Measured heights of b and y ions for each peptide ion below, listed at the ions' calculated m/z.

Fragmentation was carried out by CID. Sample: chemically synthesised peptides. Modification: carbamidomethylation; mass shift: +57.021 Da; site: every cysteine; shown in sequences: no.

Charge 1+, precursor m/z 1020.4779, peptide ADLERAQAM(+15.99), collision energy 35
300.155, 1 b3
365.149, 1 y3
429.198, 1 b4
436.186, 1 y4
585.299, 7 b5
592.287, 7 y5
656.336, 3 b6
721.330, 1 y6
784.395, 4 b7
834.414, 100 y7
855.432, 23 b8
949.441, 1 y8

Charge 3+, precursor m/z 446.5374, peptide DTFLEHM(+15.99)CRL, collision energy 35
132.102, 1 y1
217.082, 17 b2
288.203, 1 y2
298.138, 1 y4++
364.150, 3 b3
366.668, 9 y5++
372.172, 3 b6++
431.189, 26 y6++
448.234, 1 y3
477.234, 2 b4
487.731, 41 y7++
525.705, 1 b8++
561.265, 100 y8++
595.269, 3 y4
603.755, 3 b9++
606.277, 1 b5
611.789, 2 y9++
732.328, 1 y5
743.336, 1 b6
861.371, 1 y6
890.371, 1 b7

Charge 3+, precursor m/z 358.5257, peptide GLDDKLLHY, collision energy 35
160.074, 1 y2++
171.113, 8 b2
182.081, 1 y1
216.616, 1 y3++
265.134, 1 b5++
273.158, 1 y4++
286.140, 1 b3
319.140, 1 y2
321.676, 1 b6++
337.205, 1 y5++
378.219, 1 b7++
394.719, 8 y6++
401.167, 1 b4
432.224, 1 y3
446.748, 1 b8++
452.232, 100 y7++
508.774, 1 y8++
529.262, 1 b5
545.308, 1 y4
642.346, 1 b6
673.403, 1 y5
755.430, 1 b7

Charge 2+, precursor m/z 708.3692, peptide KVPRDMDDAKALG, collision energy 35
228.171, 1 b2
260.160, 1 y3
325.223, 1 b3
345.177, 1 y7++
364.200, 1 b6++
388.255, 3 y4
421.713, 1 b7++
459.293, 9 y5
468.211, 1 y9++
479.227, 1 b8++
481.325, 2 b4
514.745, 4 b9++
546.261, 1 y10++
574.320, 6 y6
578.793, 44 b10++
594.788, 13 y11++
596.352, 6 b5
614.311, 50 b11++
644.322, 6 y12++
670.853, 100 b12++
689.346, 1 y7
727.392, 1 b6
820.387, 2 y8
842.419, 11 b7
935.414, 1 y9
957.446, 15 b8
1028.483, 7 b9
1091.515, 1 y10
1156.578, 2 b10
1188.568, 4 y11
1227.615, 1 b11
1287.636, 1 y12

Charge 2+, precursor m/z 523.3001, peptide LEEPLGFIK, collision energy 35
147.113, 1 y1
232.647, 1 y4++
243.134, 51 b2
260.197, 4 y2
289.189, 1 y5++
337.715, 1 y6++
372.177, 25 b3
402.237, 2 y7++
407.265, 1 y3
464.287, 7 y4
466.758, 1 y8++
469.229, 1 b4
577.371, 2 y5
582.313, 2 b5
639.335, 1 b6
674.424, 67 y6
786.403, 7 b7
803.466, 100 y7
899.487, 4 b8
932.509, 7 y8

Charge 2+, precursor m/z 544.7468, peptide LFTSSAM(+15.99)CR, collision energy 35
175.119, 1 y1
261.160, 28 b2
277.115, 1 y4++
320.631, 1 y5++
335.150, 6 y2
362.207, 15 b3
364.147, 1 y6++
414.671, 35 y7++
449.239, 3 b4
482.185, 13 y3
488.205, 8 y8++
553.222, 17 y4
607.309, 4 b6
640.254, 21 y5
727.286, 32 y6
754.344, 3 b7
828.334, 100 y7
914.375, 2 b8
975.402, 2 y8

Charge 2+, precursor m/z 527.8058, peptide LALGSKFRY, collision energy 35
182.081, 1 y1
185.128, 7 b2
298.213, 2 b3
307.176, 1 y4++
338.182, 3 y2
350.692, 3 y5++
355.234, 1 b4
359.218, 1 b7++
379.203, 12 y6++
435.745, 100 y7++
437.269, 15 b8++
442.266, 1 b5
471.264, 39 y8++
485.251, 13 y3
570.361, 1 b6
613.346, 8 y4
700.378, 11 y5
717.429, 1 b7
757.399, 37 y6
870.483, 15 y7
873.531, 1 b8
941.520, 2 y8

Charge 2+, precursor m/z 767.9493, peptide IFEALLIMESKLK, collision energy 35
260.197, 5 y2
261.160, 12 b2
368.207, 1 y6++
388.292, 4 y3
390.202, 8 b3
424.749, 1 y7++
461.239, 28 b4
475.324, 20 y4
481.291, 2 y8++
537.833, 2 y9++
574.324, 33 b5
604.366, 25 y5
637.873, 27 y11++
638.354, 27 b11++
687.408, 43 b6
694.897, 4 b12++
711.407, 19 y12++
735.407, 86 y6
800.492, 19 b7
848.491, 100 y7
931.532, 7 b8
961.575, 90 y8
1060.575, 7 b9
1074.659, 36 y9
1145.696, 25 y10
1147.607, 6 b10
1274.739, 29 y11
1275.702, 20 b11
1388.786, 14 b12
1421.807, 2 y12